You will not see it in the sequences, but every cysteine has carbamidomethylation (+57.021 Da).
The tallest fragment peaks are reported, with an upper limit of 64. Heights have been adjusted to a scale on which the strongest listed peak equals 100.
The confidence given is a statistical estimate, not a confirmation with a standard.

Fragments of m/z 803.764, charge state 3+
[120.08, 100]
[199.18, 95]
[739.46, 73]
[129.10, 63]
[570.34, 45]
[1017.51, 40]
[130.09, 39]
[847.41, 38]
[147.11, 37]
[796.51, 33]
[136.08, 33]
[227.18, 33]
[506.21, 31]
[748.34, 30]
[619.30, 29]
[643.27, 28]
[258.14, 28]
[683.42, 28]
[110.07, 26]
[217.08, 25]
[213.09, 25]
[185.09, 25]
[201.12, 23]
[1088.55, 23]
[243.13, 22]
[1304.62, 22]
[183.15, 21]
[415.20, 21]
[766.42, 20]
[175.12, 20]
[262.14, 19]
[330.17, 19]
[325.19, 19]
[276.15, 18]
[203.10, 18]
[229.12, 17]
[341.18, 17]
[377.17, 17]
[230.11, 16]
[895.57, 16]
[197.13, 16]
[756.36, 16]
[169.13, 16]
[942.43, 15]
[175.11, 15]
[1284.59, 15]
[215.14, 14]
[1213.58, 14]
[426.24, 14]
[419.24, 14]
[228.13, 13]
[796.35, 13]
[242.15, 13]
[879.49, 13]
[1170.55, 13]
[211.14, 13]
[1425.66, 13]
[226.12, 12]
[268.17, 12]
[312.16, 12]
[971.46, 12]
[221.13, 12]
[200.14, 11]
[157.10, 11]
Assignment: LLPDKPVTQISEAGIVELEDDK - very strong
Modified residues: none
Formula: C106H177N25O38
Monoisotopic mass: 2408.2686 Da
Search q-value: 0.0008
From protein: Gamma-interferon-inducible lysosomal thiol reductase (LOC118275620, A0A2H1VNB4)
Position in protein: 27-48
Species: Spodoptera frugiperda
Measured neutral mass: 2408.270 Da
Order not fixed by the main ion series: P3-I10, S11-E12, G14-I15
Peak assignments: 199.18 (a2), 129.10 (y1-H2O), 1017.51 (y9), 130.09 (y1-NH3), 847.41 (y7), 147.11 (y1), 227.18 (b2), 506.21 (y4), 748.34 (y6), 619.30 (y5), 1088.55 (y10), 1304.62 (y12), 415.20 (y7-H2O^2), 262.14 (y2), 330.17 (int. ISE), 341.18 (int. PDK), 377.17 (y3), 242.15 (int. AGI), 312.16 (int. ISE-H2O)

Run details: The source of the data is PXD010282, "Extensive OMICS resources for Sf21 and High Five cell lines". Species in the dataset: Spodoptera frugiperda and Trichoplusia ni. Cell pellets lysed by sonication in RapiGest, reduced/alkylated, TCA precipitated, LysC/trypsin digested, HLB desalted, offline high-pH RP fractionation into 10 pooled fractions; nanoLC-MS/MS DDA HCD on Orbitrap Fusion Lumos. enzyme=trypsin. Fragment m/z values are singly charged equivalents where a charge could be assigned, and as recorded otherwise.